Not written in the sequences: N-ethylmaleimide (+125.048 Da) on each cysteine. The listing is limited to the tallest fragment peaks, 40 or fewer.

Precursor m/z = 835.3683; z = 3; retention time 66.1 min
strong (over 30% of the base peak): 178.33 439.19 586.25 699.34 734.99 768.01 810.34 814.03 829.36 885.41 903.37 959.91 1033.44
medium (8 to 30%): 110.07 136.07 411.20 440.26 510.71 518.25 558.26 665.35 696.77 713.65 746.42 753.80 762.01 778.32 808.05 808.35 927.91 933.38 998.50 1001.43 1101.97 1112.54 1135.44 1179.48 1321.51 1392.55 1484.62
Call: SDVHFLWLNAGEDSM[Oxidation]MHNQEK 50%; or SDVHFLWLNAGEDSMM[Oxidation]HNQEK 50%
Protein's organism: Rhodotorula toruloides
Matched peaks (best match): [(814.03, "prec-CH4SO+++"), (959.91, "y16++"), (1033.44, "y17++"), (903.37, "y15++"), (734.99, "y18+++"), (439.19, "b4+"), (768.01, "y19+++"), (586.25, "b5+"), (810.34, "y14++"), (829.36, "prec-H2O+++"), (885.41, "b7+"), (699.34, "b6+"), (510.71, "y8++"), (1321.51, "y11+"), (696.77, "y12++"), (1179.48, "b20++"), (998.50, "b8+"), (1101.97, "y18++"), (110.07, "imm(H)"), (1135.44, "y9+"), (1112.54, "b9+"), (933.38, "y7+"), (753.80, "y13++"), (1392.55, "y12+"), (518.25, "y4+"), (927.91, "y16-CH4SO++"), (558.26, "a5+")]

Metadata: The study covers Yarrowia lipolytica and Rhodotorula toruloides. The sample: strain: IFO0880; material: cells; method: label-free data-dependent acquisition, Orbitrap Fusion Lumos. Proteins were subjected to digestion with trypsin. Fragmentation type: HCD.